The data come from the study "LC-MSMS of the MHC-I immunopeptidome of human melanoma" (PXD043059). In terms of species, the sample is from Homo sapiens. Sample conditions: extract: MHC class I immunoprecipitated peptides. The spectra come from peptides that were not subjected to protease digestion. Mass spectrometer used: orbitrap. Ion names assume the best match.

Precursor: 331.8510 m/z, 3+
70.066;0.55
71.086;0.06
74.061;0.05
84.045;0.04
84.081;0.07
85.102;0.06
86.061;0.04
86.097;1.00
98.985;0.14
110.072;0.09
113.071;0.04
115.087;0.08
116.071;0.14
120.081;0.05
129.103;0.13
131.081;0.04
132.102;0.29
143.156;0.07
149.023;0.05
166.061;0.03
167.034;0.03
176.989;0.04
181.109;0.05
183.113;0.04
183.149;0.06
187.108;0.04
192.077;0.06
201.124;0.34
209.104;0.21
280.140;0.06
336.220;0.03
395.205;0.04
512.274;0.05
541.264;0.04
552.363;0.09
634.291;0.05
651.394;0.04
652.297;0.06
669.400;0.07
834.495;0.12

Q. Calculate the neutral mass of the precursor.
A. (m/z − 1.00728) × 3 = 992.531 Da.

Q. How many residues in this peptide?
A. Peptide length = 9 residues.

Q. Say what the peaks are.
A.
132.102,y1
209.104,b2
280.140,b3
652.297,b6
634.291,b6-H2O
181.109,a2
70.066,imm. P
84.045,imm. E-H2O
84.081,imm. K-NH3
86.097,imm. L/I
110.072,imm. H

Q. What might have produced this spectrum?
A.
1) AHAKEDPLL	confident

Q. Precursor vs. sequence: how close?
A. Against the calculated m/z of 331.8503, the error is +2.1 ppm.

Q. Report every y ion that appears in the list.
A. y1.